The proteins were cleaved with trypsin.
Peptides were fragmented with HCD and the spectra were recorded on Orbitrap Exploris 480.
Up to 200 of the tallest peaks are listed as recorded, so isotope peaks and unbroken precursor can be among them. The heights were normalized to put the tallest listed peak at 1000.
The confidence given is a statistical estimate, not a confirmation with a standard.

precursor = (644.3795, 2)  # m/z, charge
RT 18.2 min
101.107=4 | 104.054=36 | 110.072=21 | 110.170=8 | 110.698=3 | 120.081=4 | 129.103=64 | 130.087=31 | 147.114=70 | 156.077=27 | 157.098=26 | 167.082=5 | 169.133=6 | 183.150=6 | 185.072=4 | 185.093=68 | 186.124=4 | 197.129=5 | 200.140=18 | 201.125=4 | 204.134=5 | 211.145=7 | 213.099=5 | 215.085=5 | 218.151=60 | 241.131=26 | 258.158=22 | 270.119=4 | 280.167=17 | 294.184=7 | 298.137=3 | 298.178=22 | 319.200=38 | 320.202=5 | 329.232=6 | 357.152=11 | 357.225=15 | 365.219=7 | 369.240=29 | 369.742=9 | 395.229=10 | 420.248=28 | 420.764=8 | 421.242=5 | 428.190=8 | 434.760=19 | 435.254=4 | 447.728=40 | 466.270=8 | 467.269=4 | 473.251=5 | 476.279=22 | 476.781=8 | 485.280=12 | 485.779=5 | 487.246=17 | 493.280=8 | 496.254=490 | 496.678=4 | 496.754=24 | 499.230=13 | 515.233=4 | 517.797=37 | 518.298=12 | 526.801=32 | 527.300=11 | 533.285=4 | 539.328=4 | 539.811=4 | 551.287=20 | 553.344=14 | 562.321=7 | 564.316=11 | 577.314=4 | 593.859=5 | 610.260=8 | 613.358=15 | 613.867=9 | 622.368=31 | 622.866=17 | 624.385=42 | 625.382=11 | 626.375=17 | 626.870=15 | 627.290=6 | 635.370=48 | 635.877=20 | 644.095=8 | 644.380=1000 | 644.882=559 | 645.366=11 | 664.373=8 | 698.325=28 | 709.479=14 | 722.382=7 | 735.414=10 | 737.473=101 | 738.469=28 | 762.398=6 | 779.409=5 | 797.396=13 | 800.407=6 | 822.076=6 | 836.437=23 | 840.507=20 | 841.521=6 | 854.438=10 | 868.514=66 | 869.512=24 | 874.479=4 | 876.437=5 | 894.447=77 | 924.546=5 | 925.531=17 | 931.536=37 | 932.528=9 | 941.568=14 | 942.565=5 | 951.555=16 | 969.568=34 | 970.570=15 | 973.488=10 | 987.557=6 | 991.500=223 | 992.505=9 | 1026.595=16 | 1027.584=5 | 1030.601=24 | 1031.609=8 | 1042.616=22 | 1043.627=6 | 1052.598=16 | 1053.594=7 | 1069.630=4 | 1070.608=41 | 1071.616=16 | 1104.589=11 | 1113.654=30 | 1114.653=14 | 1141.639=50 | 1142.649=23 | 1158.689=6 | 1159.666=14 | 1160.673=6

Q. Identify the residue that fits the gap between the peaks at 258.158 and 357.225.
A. The difference is 99.067, which corresponds to valine (V), residue mass 99.068.

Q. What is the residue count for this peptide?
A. It has 12 residues.

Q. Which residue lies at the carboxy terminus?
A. Lysine, K.

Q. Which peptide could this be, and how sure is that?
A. TRVPVALMTTAK
Assignment confidence: very high, 99%
Alternative assignments: none

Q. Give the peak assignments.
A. 101.107 immonium K, 104.054 immonium M, 129.103 y1-18, 130.087 y1-17, 147.114 y1, 200.140 y2-18, 201.125 y2-17, 218.151 y2, 241.131 b2-17, 258.158 b2, 319.200 y3, 320.202 y3 M+1, 329.232 a3, 357.225 b3, 369.240 b7^2+, 369.742 b7^2+ M+1, 420.248 y4, 434.760 b8^2+, 466.270 y9^2+, 476.279 b9-18^2+, 476.781 b9-18^2+ M+1, 485.280 b9^2+, 485.779 b9^2+ M+1, 526.801 b10-18^2+, 527.300 b10-18^2+ M+1, 533.285 y5-18, 551.287 y5, 553.344 b5, 562.321 b11-18^2+, 593.859 y11^2+, 624.385 b6, 635.370 precursor-18^2+, 635.877 precursor-18^2+ M+1, 644.380 precursor^2+, 644.882 precursor^2+ M+1, 664.373 y6, 709.479 a7, 735.414 y7, 737.473 b7, 868.514 b8, 869.512 b8 M+1, 931.536 y9, 941.568 a9, 942.565 a9 M+1, 951.555 b9-18, 969.568 b9, 970.570 b9 M+1, 1030.601 y10, 1031.609 y10 M+1, 1042.616 a10, 1043.627 a10 M+1, 1052.598 b10-18, 1053.594 b10-18 M+1, 1070.608 b10, 1071.616 b10 M+1, 1113.654 a11, 1114.653 a11 M+1, 1141.639 b11, 1142.649 b11 M+1
Probably co-isolated: SPIPPVAQAASGGH (2+), giving 156.077 y1, 185.093 b2, 213.099 y2, 270.119 y3, 298.178 b3, 357.152 y4, 395.229 b4, 428.190 y5, 499.230 y6, 627.290 y7, 698.325 y8, 797.396 y9, 894.447 y10, 932.528 b10, 991.500 y11, 1104.589 y12